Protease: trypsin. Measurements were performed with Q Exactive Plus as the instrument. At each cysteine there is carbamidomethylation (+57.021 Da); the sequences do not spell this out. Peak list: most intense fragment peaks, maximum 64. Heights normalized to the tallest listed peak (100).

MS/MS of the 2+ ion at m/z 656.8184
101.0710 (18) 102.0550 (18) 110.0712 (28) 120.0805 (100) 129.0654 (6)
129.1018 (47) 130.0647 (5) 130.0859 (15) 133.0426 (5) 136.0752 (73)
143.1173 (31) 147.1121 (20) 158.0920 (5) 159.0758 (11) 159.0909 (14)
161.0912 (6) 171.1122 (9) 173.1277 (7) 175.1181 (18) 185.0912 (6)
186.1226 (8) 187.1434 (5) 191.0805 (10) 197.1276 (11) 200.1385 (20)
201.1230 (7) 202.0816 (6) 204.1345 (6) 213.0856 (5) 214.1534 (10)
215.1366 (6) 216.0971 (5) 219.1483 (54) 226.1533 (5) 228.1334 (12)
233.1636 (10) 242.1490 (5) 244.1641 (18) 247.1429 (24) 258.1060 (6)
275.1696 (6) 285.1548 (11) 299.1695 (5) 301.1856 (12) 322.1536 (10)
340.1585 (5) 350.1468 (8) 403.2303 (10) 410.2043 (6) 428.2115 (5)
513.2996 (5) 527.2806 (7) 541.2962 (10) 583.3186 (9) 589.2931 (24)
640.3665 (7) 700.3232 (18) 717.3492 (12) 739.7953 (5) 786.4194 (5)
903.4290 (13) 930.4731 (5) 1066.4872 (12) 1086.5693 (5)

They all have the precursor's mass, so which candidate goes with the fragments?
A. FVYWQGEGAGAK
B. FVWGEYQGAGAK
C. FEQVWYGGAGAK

FVYWQGEGAGAK, labeled A.

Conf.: confident, 99%
Assigned peaks: 147.1121: y1, 275.1696: y3, 403.2303: y5, 589.2931: y7, 717.3492: y8, 903.4290: y9, 1066.4872: y10, 247.1429: b2, 410.2043: b3, 129.1018: y1-H2O, 130.0859: y1-NH3, 200.1385: y2-H2O, 201.1230: y2-NH3, 700.3232: y8-NH3, 219.1483: a2, 129.0654: internal GA, 258.1060: internal EGA, 322.1536: internal YW-CO, 350.1468: internal YW, 101.0710: Imm-Q, 102.0550: Imm-E, 120.0805: Imm-F, 136.0752: Imm-Y, 159.0909: Imm-W